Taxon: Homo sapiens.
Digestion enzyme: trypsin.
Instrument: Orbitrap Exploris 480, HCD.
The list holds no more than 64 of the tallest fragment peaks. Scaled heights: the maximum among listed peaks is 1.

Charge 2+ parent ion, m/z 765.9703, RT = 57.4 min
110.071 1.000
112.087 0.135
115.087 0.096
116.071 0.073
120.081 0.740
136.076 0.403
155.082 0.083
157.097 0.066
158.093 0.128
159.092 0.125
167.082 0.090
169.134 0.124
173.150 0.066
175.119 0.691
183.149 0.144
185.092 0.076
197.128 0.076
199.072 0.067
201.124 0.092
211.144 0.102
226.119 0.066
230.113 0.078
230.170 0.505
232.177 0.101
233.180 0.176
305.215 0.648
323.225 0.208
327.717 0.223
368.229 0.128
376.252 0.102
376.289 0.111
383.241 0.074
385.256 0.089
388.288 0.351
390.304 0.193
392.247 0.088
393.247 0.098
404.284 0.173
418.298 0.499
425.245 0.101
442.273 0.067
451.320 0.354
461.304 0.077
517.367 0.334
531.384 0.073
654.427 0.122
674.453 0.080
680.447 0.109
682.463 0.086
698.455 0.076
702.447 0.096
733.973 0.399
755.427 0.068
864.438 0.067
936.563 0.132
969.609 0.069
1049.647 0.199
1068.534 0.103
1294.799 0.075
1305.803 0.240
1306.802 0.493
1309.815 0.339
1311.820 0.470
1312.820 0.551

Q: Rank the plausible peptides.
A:
- [+304.2071]-LIGNM[+15.9949]ALLPIR - 0.99

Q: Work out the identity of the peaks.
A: {"immonium R-NH3": 112.087, "y1-NH3": 158.093, "y1": 175.119, "cleaved tag": 305.215, "y3-NH3": 368.229, "y3": 385.256, "a1": 390.304, "b1": 418.298, "b2": 531.384, "a4": 674.453, "y6": 682.463, "b4": 702.447, "precursor-CH4SO(2+)": 733.973, "y9-CH4SO": 936.563, "b7-CH4SO": 969.609, "y10-CH4SO": 1049.647}

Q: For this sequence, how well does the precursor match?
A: Theoretical m/z = 765.9717, thus error = -1.8 ppm.